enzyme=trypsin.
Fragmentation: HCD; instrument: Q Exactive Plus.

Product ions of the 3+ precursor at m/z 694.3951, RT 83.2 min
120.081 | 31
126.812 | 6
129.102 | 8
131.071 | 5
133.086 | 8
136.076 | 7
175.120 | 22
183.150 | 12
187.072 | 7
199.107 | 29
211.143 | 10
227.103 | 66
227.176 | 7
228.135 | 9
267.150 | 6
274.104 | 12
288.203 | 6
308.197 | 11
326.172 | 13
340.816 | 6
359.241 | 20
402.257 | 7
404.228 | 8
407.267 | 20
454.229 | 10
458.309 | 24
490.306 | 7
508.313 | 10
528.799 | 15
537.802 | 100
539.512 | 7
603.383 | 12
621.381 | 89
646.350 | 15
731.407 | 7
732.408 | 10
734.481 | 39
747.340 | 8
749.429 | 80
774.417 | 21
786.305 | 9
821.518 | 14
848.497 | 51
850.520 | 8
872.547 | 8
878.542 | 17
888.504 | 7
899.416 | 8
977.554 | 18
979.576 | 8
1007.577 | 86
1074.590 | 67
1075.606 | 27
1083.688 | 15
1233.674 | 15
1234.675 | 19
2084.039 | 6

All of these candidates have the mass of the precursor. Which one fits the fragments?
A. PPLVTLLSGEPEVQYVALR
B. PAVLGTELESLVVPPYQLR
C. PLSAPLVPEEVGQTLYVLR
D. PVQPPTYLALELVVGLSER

A, peptide PPLVTLLSGEPEVQYVALR.

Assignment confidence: near certain
Fragment ions:
imm. Y 136.076
y1 175.120
internal PL-28 183.150
internal GE 187.072
internal EP-28 199.107
internal PL 211.143
internal EP 227.103
internal LL 227.176
internal VQ 228.135
internal SGE 274.104
y2 288.203
b3 308.197
internal PEV 326.172
y3 359.241
b4 407.267
internal PEVQ 454.229
y4 458.309
b5-18 490.306
b5 508.313
y9-18^2 528.799
y9^2 537.802
b6-18 603.383
y5 621.381
y6-17 732.408
b7 734.481
y6 749.429
b8 821.518
y7 848.497
b9 878.542
y8 977.554
b10 1007.577
y9 1074.590
b12 1233.674
b12 isotope 1234.675